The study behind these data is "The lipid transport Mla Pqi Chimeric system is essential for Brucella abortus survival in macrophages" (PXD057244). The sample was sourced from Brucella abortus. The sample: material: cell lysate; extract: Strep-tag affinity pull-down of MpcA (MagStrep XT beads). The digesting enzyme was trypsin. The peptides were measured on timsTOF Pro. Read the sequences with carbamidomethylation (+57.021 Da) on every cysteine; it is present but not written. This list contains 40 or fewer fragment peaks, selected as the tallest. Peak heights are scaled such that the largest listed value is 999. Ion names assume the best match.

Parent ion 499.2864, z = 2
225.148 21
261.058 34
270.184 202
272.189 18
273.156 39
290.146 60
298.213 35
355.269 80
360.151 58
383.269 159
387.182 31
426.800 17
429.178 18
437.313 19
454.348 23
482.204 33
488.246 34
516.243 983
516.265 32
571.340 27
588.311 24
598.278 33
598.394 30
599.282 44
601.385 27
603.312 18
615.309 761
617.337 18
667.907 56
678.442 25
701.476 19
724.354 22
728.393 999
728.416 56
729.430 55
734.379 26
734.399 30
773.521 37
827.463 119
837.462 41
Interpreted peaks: 290.146 [y2 +DR], 516.243 [y4 +PE], 615.309 [y5 +V], 728.393 [y6 +L], 827.463 [y7 +V], 270.184 [b3 +GLV], 383.269 [b4 +L], 598.278 [y5-NH3], 355.269 [a4]
Potential peptides:
1) GLVLVPEDR | very high
Modifications: none; Calculated monoisotopic mass: 996.5604 Da; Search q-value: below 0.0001; Protein match: RbsA-3, ribose ABC transporter, ATP-binding protein (rbsA-3, Q578Y2); Protein's organism: Brucella abortus; Neutral mass: 996.558 Da; Order not fixed by the main ion series: G1-L2, P6-E7, D8-R9